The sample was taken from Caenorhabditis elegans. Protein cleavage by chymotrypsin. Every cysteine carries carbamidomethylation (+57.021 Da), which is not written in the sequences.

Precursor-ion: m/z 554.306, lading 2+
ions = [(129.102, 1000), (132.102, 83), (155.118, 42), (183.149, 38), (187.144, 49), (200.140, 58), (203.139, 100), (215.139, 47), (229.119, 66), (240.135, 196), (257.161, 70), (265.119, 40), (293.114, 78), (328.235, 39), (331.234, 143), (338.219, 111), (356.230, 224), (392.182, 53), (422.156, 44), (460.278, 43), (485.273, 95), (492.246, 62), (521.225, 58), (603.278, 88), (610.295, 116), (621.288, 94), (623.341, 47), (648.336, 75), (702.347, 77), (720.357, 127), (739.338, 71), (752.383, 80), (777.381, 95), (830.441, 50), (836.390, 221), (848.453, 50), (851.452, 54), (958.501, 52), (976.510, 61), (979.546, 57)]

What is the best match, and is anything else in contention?
- GAKVEYEKAL: very high, 99%

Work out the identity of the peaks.
y1 +L	132.102
y2 +A	203.139
y3 +K	331.234
y4 +E	460.278
y5 +Y	623.341
y6 +E	752.383
y7 +V	851.452
y8 +K	979.546
b3 +GAK	257.161
b4 +V	356.230
b5 +E	485.273
b6 +Y	648.336
b7 +E	777.381
b9 +KA	976.510
b3-NH3	240.135
b4-H2O	338.219
b9-H2O	958.501
a4	328.235
VEY internal	392.182
EYE internal	422.156
YEKA internal	492.246
VEYE internal	521.225

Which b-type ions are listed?
b3, b4, b5, b6, b7 and b9.

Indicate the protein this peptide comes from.
Chaperonin homolog Hsp-60, mitochondrial (hsp-60, P50140), residues 225 to 234.